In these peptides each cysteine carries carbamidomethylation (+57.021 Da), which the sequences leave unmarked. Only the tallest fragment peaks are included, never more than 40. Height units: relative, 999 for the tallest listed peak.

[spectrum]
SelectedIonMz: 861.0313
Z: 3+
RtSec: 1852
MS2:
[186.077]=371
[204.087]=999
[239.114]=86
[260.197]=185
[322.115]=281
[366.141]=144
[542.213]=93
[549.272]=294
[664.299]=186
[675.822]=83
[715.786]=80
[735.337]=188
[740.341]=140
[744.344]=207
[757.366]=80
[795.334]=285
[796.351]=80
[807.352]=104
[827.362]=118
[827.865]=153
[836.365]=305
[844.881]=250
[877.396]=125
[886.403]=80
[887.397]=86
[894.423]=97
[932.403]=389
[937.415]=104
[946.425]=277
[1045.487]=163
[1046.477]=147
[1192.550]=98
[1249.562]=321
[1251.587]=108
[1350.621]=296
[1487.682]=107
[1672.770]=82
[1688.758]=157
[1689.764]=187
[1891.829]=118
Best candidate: SN(+892.32)HTGFLHMDCEIK (fairly confident, 90%)
Precursor error: +3.9 ppm
Explained intensity: 80%
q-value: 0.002
From protein: Inactive rhomboid protein 2 (RHBDF2, Q6PJF5)
Observed mass: 2580.072 Da
Order taken from the database: S1-N2, C11-E12, I13-K14
Fragment assignments:
ox HexNAc-H2O	186.077
ox HexNAc	204.087
internal HT	239.114
y2	260.197
b3-NH3	322.115
ox HexHexNAc	366.141
y4	549.272
y5	664.299
y11++	675.822
y12-H2O++	735.337
b7-NH3	740.341
y12++	744.344
b7	757.366
y6	795.334
Y0++	844.881
b8-NH3	877.396
b8	894.423
y7	932.403
Y1++	946.425
y8	1045.487
y9	1192.550
y10	1249.562
y11	1350.621
y12	1487.682
Y0	1688.758
Y0 13C	1689.764
Y1	1891.829

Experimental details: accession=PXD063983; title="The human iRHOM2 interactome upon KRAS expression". organism=Homo sapiens. Conditions of this sample: material: cells (anti-HA immunoprecipitate); genotype: HA-iRhom2 wild type; treatment: KRAS G12V expression; medium: DMEM high glucose with 10% FBS; extract: anti-HA pull-down, on-bead tryptic digest. The digest was prepared with trypsin. Which instrument and fragmentation? Q Exactive and HCD.